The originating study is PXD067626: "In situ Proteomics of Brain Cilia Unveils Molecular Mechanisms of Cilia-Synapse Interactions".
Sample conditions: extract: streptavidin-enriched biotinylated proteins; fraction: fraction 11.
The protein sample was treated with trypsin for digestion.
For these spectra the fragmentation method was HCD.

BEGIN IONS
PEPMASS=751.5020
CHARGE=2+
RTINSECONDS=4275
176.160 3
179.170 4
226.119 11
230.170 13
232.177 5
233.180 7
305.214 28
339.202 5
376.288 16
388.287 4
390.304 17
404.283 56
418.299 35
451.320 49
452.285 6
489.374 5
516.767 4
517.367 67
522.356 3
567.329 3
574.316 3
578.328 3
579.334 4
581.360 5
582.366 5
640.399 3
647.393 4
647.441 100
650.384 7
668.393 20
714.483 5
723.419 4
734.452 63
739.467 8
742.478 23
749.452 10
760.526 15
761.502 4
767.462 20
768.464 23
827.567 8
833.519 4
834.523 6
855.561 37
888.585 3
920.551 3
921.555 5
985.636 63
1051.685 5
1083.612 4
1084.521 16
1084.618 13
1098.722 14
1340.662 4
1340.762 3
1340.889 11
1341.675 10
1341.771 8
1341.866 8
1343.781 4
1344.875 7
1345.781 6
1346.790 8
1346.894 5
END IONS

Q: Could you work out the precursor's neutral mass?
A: The neutral mass is 1500.989 Da, from (m/z − 1.00728) × 2.

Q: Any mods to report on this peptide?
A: Yes, modified as follows: a TMTpro tag on the N-terminus and a TMTpro tag on K8.

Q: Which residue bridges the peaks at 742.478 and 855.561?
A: Observed difference: 113.083. Matching residue: leucine or isoleucine (L/I). Residue mass: 113.084.

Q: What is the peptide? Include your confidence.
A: [+304.2071]-VLPQIPVK[+304.2071]
Assignment confidence: very high
Alternative assignments: nothing close

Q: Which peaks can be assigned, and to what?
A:
y3 647.44
b2 517.37
y6 985.64
b1 404.28
y1 451.32
b5 855.56
intact tag 305.21
b4 742.48
a1 376.29
y4 760.53
y7 1098.72
internal PQ 226.12
a5 827.57
internal LPQI 452.29
internal LPQ 339.20
b7 1051.69
a2 489.37
a4 714.48
y5 888.59

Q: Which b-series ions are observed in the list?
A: b1, b2, b4, b5 and b7.